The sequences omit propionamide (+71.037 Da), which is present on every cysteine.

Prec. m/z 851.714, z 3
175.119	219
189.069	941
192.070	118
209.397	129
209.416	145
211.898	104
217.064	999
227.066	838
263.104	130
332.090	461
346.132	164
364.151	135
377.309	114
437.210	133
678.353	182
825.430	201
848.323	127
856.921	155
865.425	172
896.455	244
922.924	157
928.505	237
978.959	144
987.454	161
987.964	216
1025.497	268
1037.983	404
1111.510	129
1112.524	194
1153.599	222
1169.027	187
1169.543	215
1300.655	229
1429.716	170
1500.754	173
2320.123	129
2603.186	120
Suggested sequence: [+42.0106]-CDFTEDQTAEFKEAFQLFDR
Match probability: 99%
Calculated mass: 2552.1166 Da | Share of listed intensity explained: 67% | Backbone bonds with an ion: 16 of 19 | Source protein: Myosin light polypeptide 6 (Myl6, Q60605) | Species: Mus musculus
Fragment ions: 175.12 [y1] | 189.07 [a1] | 217.06 [b1] | 332.09 [b2] | 364.15 [internal DFT] | 437.21 [y3] | 678.35 [y5] | 825.43 [y6] | 856.92 [y14-NH3++] | 865.43 [y14++] | 896.46 [y7] | 922.92 [y15++] | 978.96 [y16-NH3++] | 987.45 [y16++] | 1025.50 [y8] | 1037.98 [y17++] | 1111.51 [y18++] | 1153.60 [y9] | 1169.03 [y19++] | 1300.66 [y10] | 1429.72 [y11] | 1500.75 [y12]

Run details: The sample was sourced from Mus musculus. Experimental condition: strain: NIH-3T3; material: fibroblast cells; treatment: retroviral transduction of ARHGAP36-LAP; time: 24 hours after transduction; medium: DMEM with 10% calf serum; extract: LAP tandem affinity purification (anti-GFP and S-protein beads), on-bead digest. The peptides result from digestion with trypsin.